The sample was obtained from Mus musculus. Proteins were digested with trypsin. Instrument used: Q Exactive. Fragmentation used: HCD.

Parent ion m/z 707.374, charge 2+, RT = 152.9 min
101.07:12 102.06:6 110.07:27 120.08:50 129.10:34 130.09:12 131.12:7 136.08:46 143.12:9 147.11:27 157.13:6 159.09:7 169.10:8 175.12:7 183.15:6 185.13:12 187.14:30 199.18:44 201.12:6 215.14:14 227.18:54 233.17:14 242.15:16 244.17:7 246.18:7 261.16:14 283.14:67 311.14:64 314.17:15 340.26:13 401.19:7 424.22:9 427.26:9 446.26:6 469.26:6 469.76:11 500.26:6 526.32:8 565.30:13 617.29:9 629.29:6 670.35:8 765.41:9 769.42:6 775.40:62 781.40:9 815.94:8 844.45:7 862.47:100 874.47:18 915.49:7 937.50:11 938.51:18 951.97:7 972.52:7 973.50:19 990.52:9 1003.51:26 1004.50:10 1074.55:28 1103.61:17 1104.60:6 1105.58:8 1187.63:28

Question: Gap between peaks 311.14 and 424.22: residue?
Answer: For a gap of 113.08, the match is leucine or isoleucine (L/I), with residue mass 113.08.

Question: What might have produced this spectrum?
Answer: YFIQPTVFGDVK
Posterior probability: 99%

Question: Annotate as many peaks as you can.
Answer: 101.07 -> imm(Q); 120.08 -> imm(F); 129.10 -> y1-H2O; 130.09 -> y1-NH3; 136.08 -> imm(Y); 147.11 -> y1; 246.18 -> y2; 283.14 -> a2; 311.14 -> b2; 424.22 -> b3; 565.30 -> y5; 617.29 -> int(PTVFGD); 765.41 -> y7; 862.47 -> y8; 972.52 -> y9-H2O; 973.50 -> y9-NH3; 990.52 -> y9; 1103.61 -> y10

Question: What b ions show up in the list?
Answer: b2 and b3.